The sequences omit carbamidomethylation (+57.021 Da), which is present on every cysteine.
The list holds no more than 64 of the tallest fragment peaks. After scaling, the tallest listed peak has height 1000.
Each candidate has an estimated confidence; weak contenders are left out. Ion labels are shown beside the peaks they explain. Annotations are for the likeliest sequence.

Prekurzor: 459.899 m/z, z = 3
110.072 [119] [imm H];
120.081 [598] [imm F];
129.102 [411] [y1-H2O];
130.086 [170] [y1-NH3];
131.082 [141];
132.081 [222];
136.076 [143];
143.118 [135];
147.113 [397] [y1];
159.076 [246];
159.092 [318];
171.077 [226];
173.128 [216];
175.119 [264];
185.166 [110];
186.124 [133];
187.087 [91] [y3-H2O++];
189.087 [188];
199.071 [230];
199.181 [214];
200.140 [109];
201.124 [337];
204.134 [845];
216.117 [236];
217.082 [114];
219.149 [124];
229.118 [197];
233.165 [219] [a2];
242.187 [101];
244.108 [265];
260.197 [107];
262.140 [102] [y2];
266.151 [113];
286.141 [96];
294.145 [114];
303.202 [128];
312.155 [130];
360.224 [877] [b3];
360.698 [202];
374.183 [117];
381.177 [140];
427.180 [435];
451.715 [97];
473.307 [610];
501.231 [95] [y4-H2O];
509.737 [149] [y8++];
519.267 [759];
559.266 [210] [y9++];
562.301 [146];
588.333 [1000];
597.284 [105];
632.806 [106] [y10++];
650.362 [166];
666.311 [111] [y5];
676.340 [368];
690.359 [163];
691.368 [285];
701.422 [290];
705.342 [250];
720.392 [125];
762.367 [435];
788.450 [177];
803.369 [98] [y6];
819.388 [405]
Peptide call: LFVNTHFQEDK (very high)
Modifications: none; Calculated mass: 1376.6725 Da; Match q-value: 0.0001; Measured neutral mass: 1376.675 Da; Residues the ladder does not order: N4-T5, F7-E9
Probable co-eluting peptide: ESLDLGVGK (2+, m/z 459.25): y2 at 204.134; b2 at 217.082; y3 at 303.202; y5 at 473.307; y6 at 588.333; y7 at 701.422; y8 at 788.450

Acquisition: This sample is of Scophthalmus maximus origin. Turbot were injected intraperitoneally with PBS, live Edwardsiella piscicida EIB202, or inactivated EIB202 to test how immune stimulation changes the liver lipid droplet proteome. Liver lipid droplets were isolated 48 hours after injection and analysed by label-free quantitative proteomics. Recorded for this sample: material: liver lipid droplets; time: 48 hours post-injection; treatment: PBS injection (control). Enzyme: trypsin. Instrument: Q Exactive HF, HCD.